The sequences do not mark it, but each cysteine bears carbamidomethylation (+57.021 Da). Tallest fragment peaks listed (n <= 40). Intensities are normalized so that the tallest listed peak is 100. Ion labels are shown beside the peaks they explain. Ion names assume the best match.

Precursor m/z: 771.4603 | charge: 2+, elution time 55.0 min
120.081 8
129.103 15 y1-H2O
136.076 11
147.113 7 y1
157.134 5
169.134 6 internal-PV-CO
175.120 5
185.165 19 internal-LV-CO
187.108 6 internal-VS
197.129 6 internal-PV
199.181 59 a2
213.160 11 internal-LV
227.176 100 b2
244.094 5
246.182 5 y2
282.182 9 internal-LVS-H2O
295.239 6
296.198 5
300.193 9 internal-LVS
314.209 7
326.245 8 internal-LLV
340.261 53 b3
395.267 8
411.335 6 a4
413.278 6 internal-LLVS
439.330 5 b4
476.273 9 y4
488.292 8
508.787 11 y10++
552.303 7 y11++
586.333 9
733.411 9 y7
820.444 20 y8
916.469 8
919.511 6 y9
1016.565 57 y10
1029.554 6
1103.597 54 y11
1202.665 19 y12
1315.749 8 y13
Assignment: ILLVSPVSGTVTEVK
Certainty: 99%
Precursor error: -1.0 ppm
Neutral mass: 1540.906 Da

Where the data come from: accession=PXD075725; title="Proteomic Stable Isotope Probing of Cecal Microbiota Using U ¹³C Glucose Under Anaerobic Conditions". Sample details: organism: mouse cecal microbiota; treatment: 100% U-13C glucose labelling; medium: deoxygenated M9 medium with 0.3 g/L sodium thioglycolate; setting: anaerobic incubation. Peptides were generated by digestion with trypsin. The fragmentation method was HCD, and the measurements were made on Orbitrap Fusion Lumos.